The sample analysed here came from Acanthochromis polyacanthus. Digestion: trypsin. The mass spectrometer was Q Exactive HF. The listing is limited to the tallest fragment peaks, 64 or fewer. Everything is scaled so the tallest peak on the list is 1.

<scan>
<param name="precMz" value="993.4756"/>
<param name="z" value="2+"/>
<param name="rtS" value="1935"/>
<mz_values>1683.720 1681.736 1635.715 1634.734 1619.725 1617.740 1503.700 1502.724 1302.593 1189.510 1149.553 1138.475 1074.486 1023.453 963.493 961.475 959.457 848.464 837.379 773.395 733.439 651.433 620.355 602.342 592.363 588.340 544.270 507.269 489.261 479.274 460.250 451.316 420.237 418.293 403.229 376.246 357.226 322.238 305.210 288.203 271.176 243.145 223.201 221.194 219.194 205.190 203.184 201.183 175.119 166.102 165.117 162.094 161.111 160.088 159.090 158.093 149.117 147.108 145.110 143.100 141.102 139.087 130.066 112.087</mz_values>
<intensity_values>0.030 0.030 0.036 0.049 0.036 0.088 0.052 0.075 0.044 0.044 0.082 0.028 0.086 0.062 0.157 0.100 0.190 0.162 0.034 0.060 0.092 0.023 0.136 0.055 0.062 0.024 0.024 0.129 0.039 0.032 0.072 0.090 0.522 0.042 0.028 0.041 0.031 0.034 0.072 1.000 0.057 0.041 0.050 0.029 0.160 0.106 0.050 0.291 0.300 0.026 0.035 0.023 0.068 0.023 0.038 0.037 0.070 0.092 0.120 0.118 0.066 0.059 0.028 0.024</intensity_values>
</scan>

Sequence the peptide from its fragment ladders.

Converting the precursor at m/z 993.4756 (2+) to neutral mass gives 1984.937 Da.

The y series goes from the C-terminus, and its starting value is water plus a proton (19.018):
y1 175.119: +156.101 = R
y2 288.203: +113.084 = L/I
y3 403.229: +115.026 = D
y? 837.379: +434.150 = a gap, left open
y? 1023.453: +186.074 = a gap consistent with W, or A + D, or E + G
y? 1138.475: +115.022 = D
How far from the last y ion to MH+? 847.47 = a gap, left open

b ladder, read from the N-terminal end, beginning with a proton (1.007):
b1 420.237: +419.230 = D with the terminal +304.21
b2 507.269: +87.032 = S
b3 620.355: +113.086 = L/I
b4 733.439: +113.084 = L/I
b5 848.464: +115.025 = D
b6 963.493: +115.029 = D
b? 1149.553: +186.060 = a gap consistent with W, or A + D, or E + G

Reading, N- to C-terminus: [iTRAQ8plex]-DSLLDD[gap 186.060][gap 434.150]DLR (unresolved stretches are given as masses). L is written for L/I.

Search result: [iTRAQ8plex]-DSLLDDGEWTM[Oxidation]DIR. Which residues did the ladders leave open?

- GE: calculated 186.064, observed 186.060
- WTM[Oxidation]: calculated 434.162, observed 434.150
The whole peptide comes to 1984.935 Da, against 1984.937 measured.

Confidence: high
Ion assignments:
- 175.119: y1
- 288.203: y2
- 403.229: y3
- 837.379: y6
- 1023.453: y8
- 1138.475: y9
- 420.237: b1
- 507.269: b2
- 620.355: b3
- 733.439: b4
- 848.464: b5
- 963.493: b6
- 1149.553: b8
- 158.093: y1-17
- 271.176: y2-17
- 773.395: y6-64
- 959.457: y8-64
- 1074.486: y9-64
- 1189.510: y10-64
- 1302.593: y11-64
- 489.261: b2-18
- 602.342: b3-18
- 1634.734: b12-64
- 479.274: a2
- 592.363: a3
- 961.475: precursor-64^2+
- 112.087: imm(R-17)
- 159.090: imm(W)
- 305.210: intact tag